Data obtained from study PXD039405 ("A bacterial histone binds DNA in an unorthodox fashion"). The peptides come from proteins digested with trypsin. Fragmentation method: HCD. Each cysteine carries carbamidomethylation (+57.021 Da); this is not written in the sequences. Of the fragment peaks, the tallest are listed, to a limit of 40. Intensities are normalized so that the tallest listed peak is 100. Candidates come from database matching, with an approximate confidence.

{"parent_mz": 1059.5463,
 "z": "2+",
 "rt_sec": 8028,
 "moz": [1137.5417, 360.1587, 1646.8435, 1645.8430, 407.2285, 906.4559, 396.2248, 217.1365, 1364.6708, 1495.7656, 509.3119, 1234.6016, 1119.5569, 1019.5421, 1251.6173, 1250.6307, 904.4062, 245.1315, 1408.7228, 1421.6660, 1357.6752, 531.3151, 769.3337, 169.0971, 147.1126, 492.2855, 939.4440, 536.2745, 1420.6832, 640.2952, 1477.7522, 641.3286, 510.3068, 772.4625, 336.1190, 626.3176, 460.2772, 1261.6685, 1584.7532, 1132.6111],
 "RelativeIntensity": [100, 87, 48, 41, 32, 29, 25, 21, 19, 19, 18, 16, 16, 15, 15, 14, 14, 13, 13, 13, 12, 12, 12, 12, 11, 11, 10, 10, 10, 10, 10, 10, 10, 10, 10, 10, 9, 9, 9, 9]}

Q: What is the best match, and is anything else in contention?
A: {"MIDLPALNLPTGLEQYDSK": 0.99}

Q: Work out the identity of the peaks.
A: 147.1126 y1; 169.0971 internal PA; 217.1365 a2; 245.1315 b2; 360.1587 b3; 396.2248 internal PALN; 509.3119 internal PALNL; 626.3176 internal PTGLEQ; 640.2952 y5; 641.3286 b6; 769.3337 y6; 939.4440 y8; 1137.5417 y10; 1250.6307 y11; 1364.6708 y12; 1477.7522 y13; 1645.8430 y15; 1646.8435 y15 M+1

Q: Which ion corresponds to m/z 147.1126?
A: The annotation at m/z 147.1126 is y1, which stands for the last residue (K), charge 1+.

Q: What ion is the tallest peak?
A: The signal at m/z 1137.5417 corresponds to y10, namely the last 10 residues (PTGLEQYDSK), charge 1+.

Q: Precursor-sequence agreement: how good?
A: By calculation the m/z is 1059.5430, which means an error of +3.1 ppm.